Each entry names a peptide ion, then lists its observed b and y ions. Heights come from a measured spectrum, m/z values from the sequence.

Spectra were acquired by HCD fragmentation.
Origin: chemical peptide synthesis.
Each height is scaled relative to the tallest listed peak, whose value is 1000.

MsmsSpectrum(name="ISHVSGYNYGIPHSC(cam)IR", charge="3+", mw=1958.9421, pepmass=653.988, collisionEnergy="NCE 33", MZ=[769.377, 385.192, 338.182, 535.266, 1078.495, 336.666, 858.410, 672.325, 939.483, 437.251, 762.357, 744.367, 175.119, 882.461, 448.234, 811.891, 524.283, 1102.546, 880.420, 1191.579, 201.123, 718.841, 1021.474, 551.777, 581.304, 441.734, 429.709, 1216.589, 511.241, 288.203, 539.751, 608.798, 644.820, 470.245, 690.330, 923.936], RelativeIntensity=[1000, 472, 209, 190, 162, 146, 115, 111, 106, 74, 72, 58, 56, 37, 33, 33, 32, 32, 25, 25, 24, 20, 20, 19, 18, 18, 18, 17, 14, 12, 12, 12, 11, 9, 9, 6], assignment=["y6", "y6^2", "b3", "y4", "b10", "y5^2", "b8", "y5", "y8", "b4", "y13^2", "b7", "y1", "y7", "y3", "y14^2", "b5", "y9", "y15^2", "b11", "b2", "y12^2", "b9", "y9^2", "b6", "y7^2", "b8^2", "y10", "b9^2", "y2", "b10^2", "y10^2", "b12^2", "y8^2", "y11^2", "y16^2"])

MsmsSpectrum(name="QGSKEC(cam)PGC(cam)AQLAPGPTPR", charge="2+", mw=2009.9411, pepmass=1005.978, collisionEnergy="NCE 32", MZ=[1321.668, 624.346, 1481.699, 695.383, 1610.741, 272.172, 808.468, 869.922, 1167.594, 690.288, 1007.563, 1224.615, 175.119, 936.526], RelativeIntensity=[1000, 815, 468, 327, 175, 162, 140, 126, 125, 120, 114, 112, 111, 90], assignment=["y13", "y6", "y14", "y7", "y15", "y2", "y8", "y16^2", "y11", "b6", "y10", "y12", "y1", "y9"])

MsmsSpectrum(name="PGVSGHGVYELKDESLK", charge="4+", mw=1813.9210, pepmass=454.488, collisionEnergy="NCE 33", MZ=[591.298, 147.113, 296.646, 719.393, 155.081, 268.135, 346.180, 592.284, 347.229, 492.233, 573.297, 476.271, 416.742, 691.352, 427.711, 832.477, 781.396, 260.197, 983.458, 521.267, 1124.583, 535.262, 562.795, 640.840, 709.370, 360.200, 473.249, 398.203, 961.520, 854.416, 554.290, 737.880, 1096.542, 778.373, 670.336, 1280.673, 612.822, 481.264], RelativeIntensity=[1000, 893, 756, 490, 483, 447, 418, 412, 311, 307, 284, 272, 272, 256, 251, 251, 236, 202, 199, 187, 170, 165, 157, 155, 151, 146, 131, 126, 113, 102, 71, 40, 38, 36, 34, 27, 27, 26], assignment=["y5", "y1", "b7^2", "y6", "b2", "b6^2", "b8^2", "b7", "y3", "b10^2", "y16^3", "y4", "y7^2", "b8", "b9^2", "y7", "y14^2", "y2", "b10", "y14^3", "y9", "b6", "y9^2", "y11^2", "y12^2", "y6^2", "y12^3", "b5", "y8", "b9", "y15^3", "y13^2", "b11", "b15^2", "b13^2", "y11", "b12^2", "y8^2"])

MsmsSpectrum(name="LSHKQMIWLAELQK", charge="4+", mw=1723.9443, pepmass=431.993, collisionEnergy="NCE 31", MZ=[517.298, 588.335, 388.255, 512.773, 147.113, 419.734, 275.171, 838.460, 569.315, 725.376, 201.123, 363.192, 1024.540, 338.182, 594.336, 342.185, 604.834, 701.419, 259.153, 294.671, 466.277], RelativeIntensity=[1000, 938, 604, 525, 486, 375, 359, 326, 298, 266, 160, 117, 117, 113, 89, 82, 80, 76, 48, 43, 35], assignment=["y4", "y5", "y3", "b8^2", "y1", "b7^2", "y2", "b7", "b9^2", "b6", "b2", "b6^2", "b8", "b3", "b5", "b8^3", "b10^2", "y6", "y4^2", "y5^2", "b4"])

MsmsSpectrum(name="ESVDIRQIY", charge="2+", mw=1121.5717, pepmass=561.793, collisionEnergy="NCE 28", MZ=[807.436, 182.081, 579.325, 692.409, 906.504, 828.421, 941.505, 217.082, 295.165, 993.536, 414.714, 700.362, 471.256, 431.177, 453.756, 346.708, 316.150], RelativeIntensity=[1000, 940, 540, 494, 409, 313, 297, 213, 115, 101, 87, 74, 67, 63, 49, 35, 19], assignment=["y6", "y1", "y4", "y5", "y7", "b7", "b8", "b2", "y2", "y8", "b7^2", "b6", "b8^2", "b4", "y7^2", "y5^2", "b3"])

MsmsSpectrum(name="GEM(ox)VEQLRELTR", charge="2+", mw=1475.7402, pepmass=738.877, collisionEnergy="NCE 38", MZ=[175.119, 187.071, 458.272, 389.251, 518.293, 334.107, 572.328, 276.167, 645.845, 522.793], RelativeIntensity=[1000, 376, 329, 280, 233, 220, 155, 138, 70, 67], assignment=["y1", "b2", "y7^2", "y3", "y4", "b3", "y9^2", "y2", "y10^2", "y8^2"])

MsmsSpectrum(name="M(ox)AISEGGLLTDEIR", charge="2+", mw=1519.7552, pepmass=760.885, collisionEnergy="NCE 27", MZ=[1189.606, 332.164, 973.531, 219.080, 1102.574, 746.404, 1302.690, 633.320, 916.510, 419.196, 532.273, 417.246, 859.488, 288.203, 548.238, 175.119, 651.849, 775.365, 1373.727, 662.281, 605.260, 595.307, 888.450, 1233.567, 551.791, 989.497, 1346.651, 1104.524, 687.367, 487.269], RelativeIntensity=[1000, 861, 515, 430, 226, 206, 200, 190, 144, 80, 68, 63, 63, 62, 47, 46, 42, 38, 26, 24, 20, 18, 18, 6, 5, 5, 5, 5, 3, 3], assignment=["y11", "b3", "y9", "b2", "y10", "y6", "y12", "y5", "y8", "b4", "y4", "y3", "y7", "y2", "b5", "y1", "y12^2", "b8", "y13", "b7", "b6", "y11^2", "b9", "b12", "y10^2", "b10", "b13", "b11", "y13^2", "y9^2"])

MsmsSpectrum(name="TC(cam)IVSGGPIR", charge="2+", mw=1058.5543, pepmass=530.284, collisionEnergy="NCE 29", MZ=[685.399, 262.086, 586.331, 798.483, 375.170, 499.299, 175.119, 474.238, 288.203, 442.277], RelativeIntensity=[1000, 966, 945, 843, 461, 319, 304, 239, 178, 57], assignment=["y7", "b2", "y6", "y8", "b3", "y5", "y1", "b4", "y2", "y4"])

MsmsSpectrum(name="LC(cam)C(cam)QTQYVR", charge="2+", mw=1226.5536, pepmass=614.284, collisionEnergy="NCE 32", MZ=[954.446, 175.119, 666.357, 274.122, 794.416, 557.742, 437.251, 565.309, 1114.477, 477.727, 274.187, 434.153], RelativeIntensity=[1000, 506, 499, 390, 338, 245, 222, 215, 149, 118, 104, 78], assignment=["y7", "y1", "y5", "b2", "y6", "y8^2", "y3", "y4", "y8", "y7^2", "y2", "b3"])

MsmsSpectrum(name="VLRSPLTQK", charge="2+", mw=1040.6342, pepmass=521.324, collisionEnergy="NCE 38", MZ=[666.430, 767.477, 147.113, 369.261, 277.176, 895.536, 456.293, 376.219, 275.171, 384.242, 213.160, 829.489, 673.388, 942.573, 586.356, 471.790, 333.719, 228.650, 489.303, 448.272], RelativeIntensity=[1000, 743, 736, 383, 372, 358, 328, 203, 180, 105, 95, 92, 82, 70, 65, 46, 38, 35, 31, 23], assignment=["b6", "b7", "y1", "b3", "b5^2", "b8", "b4", "y3", "y2", "b7^2", "b2", "y7", "y6", "y8", "y5", "y8^2", "b6^2", "b4^2", "y4", "b8^2"])

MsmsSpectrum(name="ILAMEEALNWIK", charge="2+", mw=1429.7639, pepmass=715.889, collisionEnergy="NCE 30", MZ=[1204.603, 227.175, 298.213, 1002.525, 1133.566, 873.483, 560.319, 744.440, 446.276, 147.113, 673.403, 260.197, 1317.687, 758.375, 985.502, 567.287, 558.296, 429.253, 1171.582, 687.338, 659.347, 871.459, 602.805], RelativeIntensity=[1000, 928, 547, 528, 433, 366, 282, 255, 195, 185, 182, 163, 100, 59, 57, 42, 39, 37, 35, 32, 17, 17, 10], assignment=["y10", "b2", "b3", "y8", "y9", "y7", "y4", "y6", "y3", "y1", "y5", "y2", "y11", "b7", "b9", "y9^2", "b5", "b4", "b10", "b6", "y11^2", "b8", "y10^2"])

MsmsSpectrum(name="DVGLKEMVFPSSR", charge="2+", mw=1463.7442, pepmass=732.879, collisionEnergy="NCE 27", MZ=[952.456, 675.366, 625.832, 272.124, 593.304, 823.413, 446.236, 1080.551, 540.779, 692.373, 385.208, 642.346, 872.455, 1019.523, 773.386, 215.103, 597.321, 175.119, 1250.656, 513.303], RelativeIntensity=[1000, 748, 583, 537, 530, 514, 486, 473, 423, 289, 260, 230, 167, 163, 135, 109, 98, 64, 64, 26], assignment=["y8", "y12^2", "y11^2", "b3", "y5", "y7", "y4", "y9", "y9^2", "y6", "b4", "b6", "b8", "b9", "b7", "b2", "y10^2", "y1", "y11", "b5"])

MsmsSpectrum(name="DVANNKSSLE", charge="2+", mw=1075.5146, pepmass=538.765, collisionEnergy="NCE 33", MZ=[215.103, 148.060, 862.427, 791.389, 677.346, 261.145, 563.304, 816.385, 286.140, 514.226, 729.353, 400.183, 929.469, 642.321, 435.209, 431.717, 348.177, 396.198, 339.177], RelativeIntensity=[1000, 786, 681, 287, 215, 195, 181, 162, 142, 61, 54, 45, 30, 28, 23, 21, 15, 11, 10], assignment=["b2", "y1", "y8", "y7", "y6", "y2", "y5", "b8", "b3", "b5", "b7", "b4", "b9", "b6", "y4", "y8^2", "y3", "y7^2", "y6^2"])

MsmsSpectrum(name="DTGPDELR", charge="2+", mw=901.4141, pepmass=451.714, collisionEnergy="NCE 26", MZ=[686.347, 315.166, 629.325, 343.677, 217.082, 532.273, 288.203, 417.246, 175.119, 394.201, 274.103, 371.156, 787.394, 615.226], RelativeIntensity=[1000, 377, 371, 345, 204, 164, 101, 87, 52, 45, 7, 5, 2, 2], assignment=["y6", "y5^2", "y5", "y6^2", "b2", "y4", "y2", "y3", "y1", "y7^2", "b3", "b4", "y7", "b6"])